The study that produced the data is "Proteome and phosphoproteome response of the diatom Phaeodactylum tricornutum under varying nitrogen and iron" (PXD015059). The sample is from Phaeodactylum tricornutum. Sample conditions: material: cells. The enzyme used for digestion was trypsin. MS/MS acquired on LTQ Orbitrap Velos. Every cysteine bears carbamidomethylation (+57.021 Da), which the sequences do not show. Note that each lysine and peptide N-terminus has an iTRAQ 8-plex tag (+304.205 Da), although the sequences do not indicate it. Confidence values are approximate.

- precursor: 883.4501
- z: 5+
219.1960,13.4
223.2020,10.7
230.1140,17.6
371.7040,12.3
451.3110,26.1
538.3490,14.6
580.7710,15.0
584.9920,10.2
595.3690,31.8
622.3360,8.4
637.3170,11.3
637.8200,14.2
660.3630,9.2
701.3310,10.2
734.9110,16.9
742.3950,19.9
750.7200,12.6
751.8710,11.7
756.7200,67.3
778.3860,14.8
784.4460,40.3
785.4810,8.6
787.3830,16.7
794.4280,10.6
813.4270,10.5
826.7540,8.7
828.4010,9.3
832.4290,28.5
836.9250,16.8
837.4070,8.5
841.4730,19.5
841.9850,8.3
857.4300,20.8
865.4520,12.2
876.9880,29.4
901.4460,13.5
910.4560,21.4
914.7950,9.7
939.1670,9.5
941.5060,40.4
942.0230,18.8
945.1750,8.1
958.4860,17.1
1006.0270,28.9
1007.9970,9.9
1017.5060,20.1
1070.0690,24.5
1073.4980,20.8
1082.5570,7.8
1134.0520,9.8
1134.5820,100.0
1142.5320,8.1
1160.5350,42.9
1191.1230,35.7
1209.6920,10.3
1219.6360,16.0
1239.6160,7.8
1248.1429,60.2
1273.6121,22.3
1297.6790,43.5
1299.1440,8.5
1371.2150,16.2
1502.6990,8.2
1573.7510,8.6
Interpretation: IEM(ox)EVNKVNAEEQEIGGVFVATQLSDTDM(ox)GSK
Reliability: 99%
PTMs: oxidation on M3 and oxidation on M29; Calculated mass: 4412.2495 Da; Precursor error: -8.0 ppm; Observed mass: 4412.214 Da; Order not shown by the fragments: I1-K7, T22-Q23
Peak labels:
230.1140	int(TQ)
371.7040	y4²⁺
451.3110	y1
538.3490	y2
580.7710	y8²⁺
595.3690	y3
637.3170	y9²⁺
637.8200	y9²⁺+i
734.9110	b7²⁺
742.3950	y4
751.8710	y11²⁺
778.3860	y12-H2O²⁺
784.4460	b8²⁺
787.3830	y12²⁺
828.4010	y13-NH3²⁺
836.9250	y13²⁺
841.4730	b9²⁺
857.4300	y5
876.9880	b10²⁺
901.4460	y14-H2O²⁺
910.4560	y14²⁺
941.5060	b11²⁺
958.4860	y6
1006.0270	b12²⁺
1007.9970	y17-H2O²⁺
1070.0690	b13²⁺
1073.4980	y7
1134.5820	b14²⁺
1142.5320	y8-H2O
1160.5350	y8
1191.1230	b15²⁺
1219.6360	b16²⁺
1239.6160	b17-NH3²⁺
1248.1429	b17²⁺
1273.6121	y9
1297.6790	b18²⁺
1371.2150	b19²⁺
1573.7510	y12